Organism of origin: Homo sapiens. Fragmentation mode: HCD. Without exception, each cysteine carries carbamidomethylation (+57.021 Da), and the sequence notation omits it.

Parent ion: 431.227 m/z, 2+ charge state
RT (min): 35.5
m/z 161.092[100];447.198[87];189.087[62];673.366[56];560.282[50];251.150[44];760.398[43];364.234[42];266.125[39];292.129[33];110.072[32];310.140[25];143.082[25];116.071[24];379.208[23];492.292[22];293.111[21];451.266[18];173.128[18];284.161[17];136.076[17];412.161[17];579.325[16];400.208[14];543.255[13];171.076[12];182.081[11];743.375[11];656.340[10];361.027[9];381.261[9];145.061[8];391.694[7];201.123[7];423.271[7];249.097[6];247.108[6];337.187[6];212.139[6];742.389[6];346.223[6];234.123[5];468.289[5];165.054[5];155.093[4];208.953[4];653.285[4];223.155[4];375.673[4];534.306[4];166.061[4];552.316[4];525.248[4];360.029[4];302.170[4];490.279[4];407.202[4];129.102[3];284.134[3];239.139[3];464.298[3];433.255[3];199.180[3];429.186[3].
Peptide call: TSLLHQY
Assignment confidence: near certain
Monoisotopic mass: 860.4392 Da | Matched intensity: 79% | Cleavages seen: 6 of 6 | Protein match: Ras-related protein Rab-7b (RAB7B, Q96AH8) | Location: 22-28 | Organism: Homo sapiens | Measured neutral mass: 860.439 Da
Assigned peaks:
161.092 → a2+
447.198 → y3+
189.087 → b2+
673.366 → y5+
560.282 → y4+
251.150 → internal-LH
760.398 → y6+
364.234 → internal-LLH
266.125 → internal-HQ
292.129 → y2-H2O+
110.072 → immonium H
310.140 → y2+
379.208 → internal-LHQ
492.292 → internal-LLHQ
293.111 → y2-NH3+
451.266 → internal-SLLH
173.128 → internal-SL-CO
284.161 → b3-H2O+
136.076 → immonium Y
543.255 → y4-NH3+
171.076 → b2-H2O+
182.081 → y1+
743.375 → y6-NH3+
656.340 → y5-NH3+
201.123 → internal-SL
337.187 → y5++
742.389 → y6-H2O+
223.155 → internal-LH-CO
534.306 → b5-H2O+
552.316 → b5+
302.170 → b3+
429.186 → y3-H2O+